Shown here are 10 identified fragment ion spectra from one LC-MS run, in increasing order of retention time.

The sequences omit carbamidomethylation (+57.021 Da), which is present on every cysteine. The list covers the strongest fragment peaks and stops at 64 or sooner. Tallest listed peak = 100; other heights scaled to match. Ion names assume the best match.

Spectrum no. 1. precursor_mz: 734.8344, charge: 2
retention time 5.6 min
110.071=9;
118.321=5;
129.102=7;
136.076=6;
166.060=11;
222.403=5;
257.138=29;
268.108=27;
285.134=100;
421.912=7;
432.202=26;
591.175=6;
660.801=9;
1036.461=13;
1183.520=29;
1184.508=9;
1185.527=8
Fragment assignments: 1036.461 -> y10; 1183.520 -> y11 +F; 660.801 -> y12^2 +H; 285.134 -> b2 +FH; 432.202 -> b3 +F; 129.102 -> y1-H2O; 257.138 -> a2; 110.071 -> immonium H
Interpretation: FHFSGSNSNNTQK via the M+1 peak (prob. 0.90)
Modifications: none
Elemental formula: C62H90N20O22

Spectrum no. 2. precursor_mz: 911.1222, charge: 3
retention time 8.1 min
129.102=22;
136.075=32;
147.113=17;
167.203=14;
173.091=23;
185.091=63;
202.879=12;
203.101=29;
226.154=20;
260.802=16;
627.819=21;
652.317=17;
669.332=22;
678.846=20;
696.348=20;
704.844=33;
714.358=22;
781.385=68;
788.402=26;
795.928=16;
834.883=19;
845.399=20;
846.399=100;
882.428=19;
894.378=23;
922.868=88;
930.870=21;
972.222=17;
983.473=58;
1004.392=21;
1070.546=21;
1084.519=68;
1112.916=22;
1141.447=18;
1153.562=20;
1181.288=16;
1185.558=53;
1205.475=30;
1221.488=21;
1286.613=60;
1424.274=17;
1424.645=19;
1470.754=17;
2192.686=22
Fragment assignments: 147.113 -> y1 +K; 781.385 -> y7; 882.428 -> y8 +T; 983.473 -> y9 +T; 1084.519 -> y10 +T; 1185.558 -> y11 +T; 1286.613 -> y12 +T; 226.154 -> b2 +KP; 1070.546 -> b10; 129.102 -> y1-H2O; 1153.562 -> b11-H2O; 627.819 -> b12-H2O^2; 714.358 -> b14-NH3^2
Interpretation: KPTPTTTNQTTTTATTTTTTTTTTEK via the M+1 peak (prob. 0.90)
Modifications: none
Elemental formula: C111H192N30O49

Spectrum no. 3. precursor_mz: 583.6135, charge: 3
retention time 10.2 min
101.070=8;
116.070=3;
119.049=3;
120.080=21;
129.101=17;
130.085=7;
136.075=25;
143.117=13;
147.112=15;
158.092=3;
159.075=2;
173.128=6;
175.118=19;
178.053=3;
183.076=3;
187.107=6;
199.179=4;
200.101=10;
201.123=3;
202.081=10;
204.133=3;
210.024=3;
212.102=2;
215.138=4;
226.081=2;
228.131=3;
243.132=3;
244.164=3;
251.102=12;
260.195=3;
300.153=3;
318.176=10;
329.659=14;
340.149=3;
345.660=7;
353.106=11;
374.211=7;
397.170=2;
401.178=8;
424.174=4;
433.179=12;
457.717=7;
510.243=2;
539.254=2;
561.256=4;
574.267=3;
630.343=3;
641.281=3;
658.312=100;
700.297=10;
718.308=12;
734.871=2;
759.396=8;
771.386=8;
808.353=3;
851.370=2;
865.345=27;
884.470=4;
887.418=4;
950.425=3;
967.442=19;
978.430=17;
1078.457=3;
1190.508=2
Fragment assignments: 175.118 -> y1 +R; 318.176 -> y2 +E[+14.0157]; 561.256 -> y4 +NE; 658.312 -> y5 +P; 329.659 -> y5^2; 884.470 -> y7 +LL; 187.107 -> b2 +SV; 718.308 -> b7; 865.345 -> b8 +M[+15.9949]; 433.179 -> b8^2; 978.430 -> b9 +L; 158.092 -> y1-NH3; 641.281 -> y5-NH3; 700.297 -> b7-H2O; 424.174 -> b8-H2O^2; 212.102 -> int. PN; 251.102 -> int. SY; 374.211 -> int. M[+15.9949]LL; 136.075 -> immonium Y
Interpretation: SVHGSSYM[+15.9949]LLPNEE[+14.0157]R (prob. 0.85); else none of these (prob. 0.15)
Modifications: oxidation on M8 and methylation on E14
Elemental formula: C74H117N21O26S

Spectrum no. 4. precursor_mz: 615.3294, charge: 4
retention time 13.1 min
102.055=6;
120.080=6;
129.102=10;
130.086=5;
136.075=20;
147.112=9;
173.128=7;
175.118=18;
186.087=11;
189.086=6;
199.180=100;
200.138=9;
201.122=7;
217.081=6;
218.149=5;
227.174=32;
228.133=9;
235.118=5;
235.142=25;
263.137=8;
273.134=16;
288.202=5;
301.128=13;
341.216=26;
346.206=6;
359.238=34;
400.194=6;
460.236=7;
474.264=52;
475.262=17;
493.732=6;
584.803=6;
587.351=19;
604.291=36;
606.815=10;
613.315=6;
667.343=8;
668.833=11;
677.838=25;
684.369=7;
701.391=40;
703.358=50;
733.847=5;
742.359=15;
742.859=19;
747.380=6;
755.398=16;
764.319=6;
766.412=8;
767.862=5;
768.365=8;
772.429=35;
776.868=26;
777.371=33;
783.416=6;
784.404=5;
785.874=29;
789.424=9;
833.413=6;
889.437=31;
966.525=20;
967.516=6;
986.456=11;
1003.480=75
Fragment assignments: 175.118 -> y1 +R; 288.202 -> y2 +I; 359.238 -> y3 +A; 474.264 -> y4 +D; 587.351 -> y5 +I; 701.391 -> y6 +N; 772.429 -> y7 +A; 217.081 -> b2 +DT; 789.424 -> b7; 584.803 -> b11^2; 613.315 -> b12^2 +G; 677.838 -> b13^2 +E; 742.359 -> b14^2 +E; 785.874 -> b15^2 +S; 684.369 -> y6-NH3; 755.398 -> y7-NH3; 606.815 -> y11-H2O^2; 668.833 -> b13-H2O^2; 733.847 -> b14-NH3^2; 776.868 -> b15-H2O^2; 833.413 -> b16-H2O^2; 189.086 -> a2; 102.055 -> immonium E; 742.859 -> b14^2 iso1; 777.371 -> b15-H2O^2 iso1
Interpretation: DTPHKPLPPNAGEESIANIDAIR via the M+3 peak (prob. 0.90)
Modifications: none
Elemental formula: C106H171N31O36

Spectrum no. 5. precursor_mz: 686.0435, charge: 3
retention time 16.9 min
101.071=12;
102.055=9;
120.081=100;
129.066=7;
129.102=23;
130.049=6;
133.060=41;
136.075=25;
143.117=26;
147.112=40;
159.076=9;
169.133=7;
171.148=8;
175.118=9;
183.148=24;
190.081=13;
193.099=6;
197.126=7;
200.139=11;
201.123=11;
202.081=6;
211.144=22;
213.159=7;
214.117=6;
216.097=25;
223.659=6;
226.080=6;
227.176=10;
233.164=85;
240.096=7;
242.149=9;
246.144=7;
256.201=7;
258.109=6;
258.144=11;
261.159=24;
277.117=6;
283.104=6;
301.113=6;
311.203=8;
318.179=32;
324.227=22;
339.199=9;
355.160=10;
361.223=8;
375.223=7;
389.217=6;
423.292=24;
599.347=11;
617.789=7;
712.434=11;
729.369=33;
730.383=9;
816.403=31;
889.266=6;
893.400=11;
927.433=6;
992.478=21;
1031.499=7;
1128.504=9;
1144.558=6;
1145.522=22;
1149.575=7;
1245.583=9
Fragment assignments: 147.112 -> y1 +K; 375.223 -> y3 +VE; 729.369 -> y6 +PEQ; 816.403 -> y7 +S; 1031.499 -> y9 +SQ; 1145.522 -> y10 +N; 261.159 -> b2 +FI; 318.179 -> b3 +G; 389.217 -> b4 +A; 599.347 -> b6 +PI; 712.434 -> b7 +I; 129.102 -> y1-H2O; 258.144 -> y2-H2O; 927.433 -> y8-NH3; 1128.504 -> y10-NH3; 233.164 -> a2; 361.223 -> a4; 129.066 -> int. GA; 183.148 -> int. PI-CO; 202.081 -> int. NS; 211.144 -> int. PI; 213.159 -> int. IV; 214.117 -> int. VN; 216.097 -> int. SQ; 227.176 -> int. II; 240.096 -> int. EQ-H2O; 242.149 -> int. IGA; 258.109 -> int. EQ; 324.227 -> int. PII; 339.199 -> int. IGAP; 355.160 -> int. PEQ; 423.292 -> int. PIIV; 101.071 -> immonium Q; 102.055 -> immonium E; 120.081 -> immonium F
Interpretation: FIGAPIIVVNSQSPEQVEK via the M+1 peak (prob. 0.99)
Modifications: none
Elemental formula: C93H151N23O29

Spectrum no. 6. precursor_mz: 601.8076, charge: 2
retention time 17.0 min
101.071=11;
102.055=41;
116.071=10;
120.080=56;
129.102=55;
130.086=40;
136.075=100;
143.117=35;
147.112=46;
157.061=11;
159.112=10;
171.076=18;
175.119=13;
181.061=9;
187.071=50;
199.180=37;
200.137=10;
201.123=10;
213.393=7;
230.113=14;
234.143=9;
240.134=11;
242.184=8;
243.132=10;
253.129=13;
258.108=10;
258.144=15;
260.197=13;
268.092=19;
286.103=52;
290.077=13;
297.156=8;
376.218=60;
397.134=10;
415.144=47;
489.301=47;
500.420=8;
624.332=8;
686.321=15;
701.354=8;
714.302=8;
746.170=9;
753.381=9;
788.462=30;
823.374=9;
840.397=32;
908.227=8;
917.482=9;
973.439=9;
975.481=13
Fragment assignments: 147.112 -> y1 +K; 376.218 -> y3 +TQ; 489.301 -> y4 +I; 788.462 -> y6 +WI; 157.061 -> b2 +[+27.9949]-AG; 286.103 -> b3 +E; 415.144 -> b4 +E; 714.302 -> b6 +WI; 129.102 -> y1-H2O; 130.086 -> y1-NH3; 258.144 -> y2-NH3; 268.092 -> b3-H2O; 397.134 -> b4-H2O; 258.108 -> a3; 101.071 -> immonium Q; 102.055 -> immonium E
Interpretation: [+27.9949]-AGEEWIITQK (prob. 0.85); else none of these (prob. 0.15)
Modifications: formylation on the N-terminus
Elemental formula: C54H83N13O18

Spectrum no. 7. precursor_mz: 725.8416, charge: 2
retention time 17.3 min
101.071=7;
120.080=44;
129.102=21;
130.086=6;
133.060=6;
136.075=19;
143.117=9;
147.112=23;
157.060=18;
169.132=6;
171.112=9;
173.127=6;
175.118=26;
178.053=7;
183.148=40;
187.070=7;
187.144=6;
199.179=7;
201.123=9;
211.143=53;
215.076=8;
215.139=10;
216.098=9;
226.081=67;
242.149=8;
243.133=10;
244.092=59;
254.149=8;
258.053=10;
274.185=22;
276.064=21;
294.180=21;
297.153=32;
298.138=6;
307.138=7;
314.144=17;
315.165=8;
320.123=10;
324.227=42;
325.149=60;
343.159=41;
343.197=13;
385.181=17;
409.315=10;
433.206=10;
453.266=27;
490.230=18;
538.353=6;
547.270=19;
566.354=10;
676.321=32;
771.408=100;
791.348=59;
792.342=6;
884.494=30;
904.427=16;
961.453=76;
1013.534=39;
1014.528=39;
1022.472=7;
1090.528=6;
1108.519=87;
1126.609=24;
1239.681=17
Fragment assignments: 175.118 -> y1 +R; 274.185 -> y2 +V; 676.321 -> y6; 791.348 -> y7 +D; 904.427 -> y8 +L; 961.453 -> y9 +G; 1108.519 -> y10 +F; 157.060 -> b1 +[+27.9949]-Q; 244.092 -> b2 +S; 343.159 -> b3 +V; 490.230 -> b4 +F; 226.081 -> b2-H2O; 325.149 -> b3-H2O; 216.098 -> a2; 315.165 -> a3; 143.117 -> int. GL-CO; 171.112 -> int. GL; 187.070 -> int. GE; 433.206 -> int. FGLD; 101.071 -> immonium Q; 120.080 -> immonium F
Interpretation: [+27.9949]-QSVFGLDESGEVR (prob. 0.90)
Modifications: formylation on the N-terminus
Elemental formula: C61H95N17O24

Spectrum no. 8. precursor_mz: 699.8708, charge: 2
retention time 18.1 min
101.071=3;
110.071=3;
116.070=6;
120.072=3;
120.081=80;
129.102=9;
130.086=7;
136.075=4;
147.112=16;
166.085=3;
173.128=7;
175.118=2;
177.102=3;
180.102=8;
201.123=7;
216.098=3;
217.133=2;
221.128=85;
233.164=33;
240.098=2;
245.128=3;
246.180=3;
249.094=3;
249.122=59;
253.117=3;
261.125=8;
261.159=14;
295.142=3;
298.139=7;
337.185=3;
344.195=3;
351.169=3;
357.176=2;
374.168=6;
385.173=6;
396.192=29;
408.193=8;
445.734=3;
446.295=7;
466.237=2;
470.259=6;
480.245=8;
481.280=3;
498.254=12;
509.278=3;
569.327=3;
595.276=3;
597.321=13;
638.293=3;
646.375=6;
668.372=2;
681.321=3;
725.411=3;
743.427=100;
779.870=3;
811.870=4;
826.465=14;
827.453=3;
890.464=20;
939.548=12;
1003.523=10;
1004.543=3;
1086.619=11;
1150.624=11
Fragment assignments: 147.112 -> y1 +K; 246.180 -> y2 +V; 446.295 -> y4 +SL; 646.375 -> y6 +GE[+14.0157]; 743.427 -> y7 +P; 890.464 -> y8 +M[+15.9949]; 445.734 -> y8^2; 1150.624 -> y10 +FL; 249.122 -> b2 +TF; 396.192 -> b3 +F; 509.278 -> b4 +L; 129.102 -> y1-H2O; 130.086 -> y1-NH3; 725.411 -> y7-H2O; 826.465 -> y8-CH4SO; 939.548 -> y9-CH4SO; 1086.619 -> y10-CH4SO; 638.293 -> b5-H2O; 221.128 -> a2; 481.280 -> a4; 173.128 -> int. SL-CO; 201.123 -> int. SL; 233.164 -> int. FL-CO; 261.125 -> int. LM[+15.9949]; 261.159 -> int. FL; 295.142 -> int. FF; 298.139 -> int. PGE[+14.0157]; 385.173 -> int. PGE[+14.0157]S; 408.193 -> int. FLM[+15.9949]; 498.254 -> int. PGE[+14.0157]SL; 597.321 -> int. PGE[+14.0157]SLV; 120.081 -> immonium F
Interpretation: TFFLM[+15.9949]PGE[+14.0157]SLVK (prob. 0.90)
Modifications: oxidation on M5 and methylation on E8
Elemental formula: C66H103N13O18S

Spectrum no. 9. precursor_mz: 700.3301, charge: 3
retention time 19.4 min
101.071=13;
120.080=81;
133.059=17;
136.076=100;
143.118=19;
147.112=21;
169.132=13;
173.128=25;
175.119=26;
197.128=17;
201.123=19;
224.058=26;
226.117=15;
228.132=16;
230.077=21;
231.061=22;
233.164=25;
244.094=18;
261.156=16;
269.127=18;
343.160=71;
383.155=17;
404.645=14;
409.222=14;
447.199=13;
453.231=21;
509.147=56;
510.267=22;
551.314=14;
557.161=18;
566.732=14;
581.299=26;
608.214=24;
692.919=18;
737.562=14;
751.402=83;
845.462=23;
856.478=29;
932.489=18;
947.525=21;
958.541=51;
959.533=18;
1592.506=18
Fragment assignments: 175.119 -> y1 +R; 409.222 -> y3 +AY; 510.267 -> y4 +T; 581.299 -> y5 +A; 751.402 -> y7 +GL; 947.525 -> y9 +PV; 231.061 -> b2 +DD; 509.147 -> b4 +YD; 608.214 -> b5 +V; 136.076 -> immonium Y
Interpretation: DDYDVIVCGGGPVGLATAYR via the M+1 peak (prob. 0.90)
Modifications: only the fixed ones
Elemental formula: C91H140N24O31S

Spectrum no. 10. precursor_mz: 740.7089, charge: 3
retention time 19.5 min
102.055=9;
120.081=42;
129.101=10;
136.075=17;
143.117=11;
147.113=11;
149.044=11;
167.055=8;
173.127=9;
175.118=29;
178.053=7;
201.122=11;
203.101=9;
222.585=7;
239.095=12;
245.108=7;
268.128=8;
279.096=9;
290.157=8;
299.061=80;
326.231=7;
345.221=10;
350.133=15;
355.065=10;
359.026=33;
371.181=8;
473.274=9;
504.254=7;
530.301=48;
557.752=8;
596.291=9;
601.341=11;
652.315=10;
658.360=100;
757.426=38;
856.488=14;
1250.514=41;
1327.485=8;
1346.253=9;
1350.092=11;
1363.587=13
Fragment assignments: 175.118 -> y1 +R; 345.221 -> y3 +GL; 473.274 -> y5 +GA; 530.301 -> y6 +G; 601.341 -> y7 +A; 658.360 -> y8 +G; 757.426 -> y9 +V; 856.488 -> y10 +V; 279.096 -> b2 +DY; 350.133 -> b3 +A; 1250.514 -> b11; 1363.587 -> b12 +I; 136.075 -> immonium Y
Interpretation: DYAVVDHTYDAIVVGAGGAGLR via the M+1 peak (prob. 0.99)
Modifications: none
Elemental formula: C98H151N27O32

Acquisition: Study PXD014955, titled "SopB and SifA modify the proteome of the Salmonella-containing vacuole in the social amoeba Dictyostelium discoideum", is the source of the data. The study covers Dictyostelium discoideum and Salmonella enterica subsp. enterica serovar Typhimurium str. 14028S. Sample conditions: fraction: gel slice 4. enzyme=trypsin. Acquired on Q Exactive with HCD.